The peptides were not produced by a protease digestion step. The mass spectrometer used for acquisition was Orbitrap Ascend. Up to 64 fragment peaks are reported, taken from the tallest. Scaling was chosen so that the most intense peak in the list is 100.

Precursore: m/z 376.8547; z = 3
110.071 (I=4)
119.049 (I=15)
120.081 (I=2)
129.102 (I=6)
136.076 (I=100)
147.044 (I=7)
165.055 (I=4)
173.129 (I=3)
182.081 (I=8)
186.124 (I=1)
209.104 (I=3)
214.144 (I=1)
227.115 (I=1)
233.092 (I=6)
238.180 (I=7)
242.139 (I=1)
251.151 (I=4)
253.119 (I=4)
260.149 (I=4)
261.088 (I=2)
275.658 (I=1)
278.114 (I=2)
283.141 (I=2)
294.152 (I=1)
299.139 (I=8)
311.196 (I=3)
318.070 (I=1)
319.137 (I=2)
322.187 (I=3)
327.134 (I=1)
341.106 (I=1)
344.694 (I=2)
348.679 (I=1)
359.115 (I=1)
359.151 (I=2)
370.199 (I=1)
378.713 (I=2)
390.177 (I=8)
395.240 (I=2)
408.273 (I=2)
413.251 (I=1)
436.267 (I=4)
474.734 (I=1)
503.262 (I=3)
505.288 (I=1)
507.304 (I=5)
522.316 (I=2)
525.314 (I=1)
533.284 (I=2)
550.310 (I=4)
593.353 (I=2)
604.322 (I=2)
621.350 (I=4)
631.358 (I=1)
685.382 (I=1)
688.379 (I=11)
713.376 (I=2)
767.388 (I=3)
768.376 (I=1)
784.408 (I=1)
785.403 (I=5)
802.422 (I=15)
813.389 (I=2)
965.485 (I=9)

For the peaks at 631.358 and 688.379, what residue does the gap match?
Between the peaks lies a gap of 57.021, matching glycine (G), for which the residue mass is 57.021.

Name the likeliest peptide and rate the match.
YYNGKIHAY, 0.99

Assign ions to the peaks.
182.08 = y1+, 253.12 = y2+, 390.18 = y3+, 503.26 = y4+, 631.36 = y5+, 688.38 = y6+, 344.69 = y6++, 802.42 = y7+, 965.49 = y8+, 327.13 = b2+, 474.73 = y8-NH3++, 299.14 = a2+, 186.12 = int(GK), 209.10 = int(HA), 251.15 = int(IH), 278.11 = int(YN), 322.19 = int(IHA), 413.25 = int(NGKI), 436.27 = int(GKIH), 110.07 = immonium H, 136.08 = immonium Y